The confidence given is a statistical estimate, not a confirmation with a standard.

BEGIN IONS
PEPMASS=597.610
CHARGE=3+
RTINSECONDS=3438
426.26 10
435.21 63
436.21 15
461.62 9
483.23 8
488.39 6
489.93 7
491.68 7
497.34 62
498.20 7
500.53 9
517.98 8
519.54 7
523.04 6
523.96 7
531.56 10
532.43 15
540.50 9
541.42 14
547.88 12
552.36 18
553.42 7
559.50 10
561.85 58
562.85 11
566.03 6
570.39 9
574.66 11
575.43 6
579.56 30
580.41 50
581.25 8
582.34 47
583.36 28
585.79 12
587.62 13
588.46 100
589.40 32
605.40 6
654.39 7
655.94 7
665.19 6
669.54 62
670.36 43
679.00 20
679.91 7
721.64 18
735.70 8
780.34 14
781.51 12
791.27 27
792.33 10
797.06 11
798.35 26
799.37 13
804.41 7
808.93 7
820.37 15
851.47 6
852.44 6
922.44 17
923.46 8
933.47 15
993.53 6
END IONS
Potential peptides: {"RFVDSGEMAESFPYR": "99%"}
Molecular formula: C79H115N21O25S
Theoretical neutral mass: 1789.8094 Da
Backbone bonds with an ion: 5 of 14
Precursor neutral mass: 1789.808 Da
Fragment annotation:
m/z 435.21: y(3)
m/z 436.21: y(3)+i
m/z 461.62: b(8)(2+)
m/z 497.34: b(9)(2+)
m/z 561.85: b(10)(2+)
m/z 582.34: y(4)
m/z 669.54: y(5)
m/z 679.00: b(12)(2+)
m/z 780.34: y(6)-H2O
m/z 798.35: y(6)
m/z 799.37: y(6)+i
m/z 852.44: y(7)-NH3
m/z 922.44: b(8)
m/z 923.46: b(8)+i
m/z 993.53: b(9)

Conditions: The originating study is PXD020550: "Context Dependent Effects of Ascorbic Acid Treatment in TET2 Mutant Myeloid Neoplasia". Organism of origin: Homo sapiens. The protein sample was treated with trypsin for digestion. Measured on LTQ Orbitrap Elite (CID). Fragments were measured at unit resolution, so match them within 0.5 m/z.